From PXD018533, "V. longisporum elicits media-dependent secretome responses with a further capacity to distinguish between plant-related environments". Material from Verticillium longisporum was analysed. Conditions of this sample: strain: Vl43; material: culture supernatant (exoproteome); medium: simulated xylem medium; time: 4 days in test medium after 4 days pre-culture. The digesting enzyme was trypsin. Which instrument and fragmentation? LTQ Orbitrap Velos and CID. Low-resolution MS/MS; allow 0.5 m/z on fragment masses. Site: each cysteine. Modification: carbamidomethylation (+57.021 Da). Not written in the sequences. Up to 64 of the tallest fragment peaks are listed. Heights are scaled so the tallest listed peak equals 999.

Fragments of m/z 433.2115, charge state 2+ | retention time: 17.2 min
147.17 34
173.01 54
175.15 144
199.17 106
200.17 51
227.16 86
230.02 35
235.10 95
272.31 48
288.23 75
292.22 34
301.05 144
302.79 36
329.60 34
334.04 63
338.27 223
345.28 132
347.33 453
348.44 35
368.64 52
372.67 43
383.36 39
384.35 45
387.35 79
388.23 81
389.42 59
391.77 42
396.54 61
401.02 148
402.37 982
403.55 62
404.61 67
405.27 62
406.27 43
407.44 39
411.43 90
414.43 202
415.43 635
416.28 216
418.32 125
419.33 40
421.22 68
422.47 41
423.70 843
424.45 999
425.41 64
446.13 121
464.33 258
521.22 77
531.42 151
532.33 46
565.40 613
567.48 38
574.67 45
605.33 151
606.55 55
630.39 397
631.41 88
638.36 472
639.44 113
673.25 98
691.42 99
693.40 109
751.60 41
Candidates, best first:
- GDQYGGIR	very strong
Modified residues: none; Chemical formula: C36H56N12O13; Monoisotopic mass: 864.4090 Da; Error: -0.6 ppm; Cleavages seen: 6 of 7; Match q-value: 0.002; Neutral mass: 864.408 Da; Peptide ends: one end was not made by the enzyme; Order not shown by the fragments: G1-D2
Matched peaks:
424.45,parent-H2O²⁺
402.37,y4
565.40,y5
347.33,y6²⁺
464.33,b4
175.15,y1
301.05,b3
345.28,y3
446.13,b4-H2O
693.40,y6
691.42,b7
521.22,b5
288.23,y2
403.55,y4 iso1